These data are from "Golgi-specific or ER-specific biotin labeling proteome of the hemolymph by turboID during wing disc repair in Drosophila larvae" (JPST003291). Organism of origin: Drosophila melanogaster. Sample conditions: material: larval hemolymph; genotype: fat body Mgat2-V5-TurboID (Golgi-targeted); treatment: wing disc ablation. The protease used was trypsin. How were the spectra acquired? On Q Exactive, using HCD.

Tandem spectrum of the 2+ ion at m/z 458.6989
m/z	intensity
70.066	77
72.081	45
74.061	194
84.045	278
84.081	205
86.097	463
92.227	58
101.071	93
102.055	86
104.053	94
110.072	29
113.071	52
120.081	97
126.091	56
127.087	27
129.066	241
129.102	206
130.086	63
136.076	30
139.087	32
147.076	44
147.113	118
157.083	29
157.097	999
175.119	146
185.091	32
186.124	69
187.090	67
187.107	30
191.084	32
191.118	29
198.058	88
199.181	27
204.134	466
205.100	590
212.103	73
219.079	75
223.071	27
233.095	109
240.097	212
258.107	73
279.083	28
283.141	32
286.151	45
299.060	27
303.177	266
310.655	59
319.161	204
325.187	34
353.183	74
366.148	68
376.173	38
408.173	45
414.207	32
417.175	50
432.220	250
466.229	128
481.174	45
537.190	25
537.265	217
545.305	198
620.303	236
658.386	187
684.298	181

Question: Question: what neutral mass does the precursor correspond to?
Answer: In daltons, 915.383, from (m/z − 1.00728) × 2.

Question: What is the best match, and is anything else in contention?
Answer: TMM[Oxidation]AFDGK, 0.99

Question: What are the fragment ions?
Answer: 74.061 = a1; 84.081 = K-NH3 immonium; 104.053 = M immonium; 120.081 = F immonium; 129.102 = y1-H2O; 130.086 = y1-NH3; 147.113 = y1; 186.124 = y2-H2O; 187.107 = y2-NH3; 204.134 = y2; 205.100 = a2; 233.095 = b2; 319.161 = y3; 366.148 = int(M[Oxidation]AF); 376.173 = y7-CH4SO(2+); 408.173 = y7(2+); 466.229 = y4; 481.174 = int(M[Oxidation]AFD); 537.265 = y5; 620.303 = y6-CH4SO; 684.298 = y6

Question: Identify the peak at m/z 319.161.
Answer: The signal at m/z 319.161 is annotated y3: the last 3 residues (DGK), charge 1+.

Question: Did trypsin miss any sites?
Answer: None present.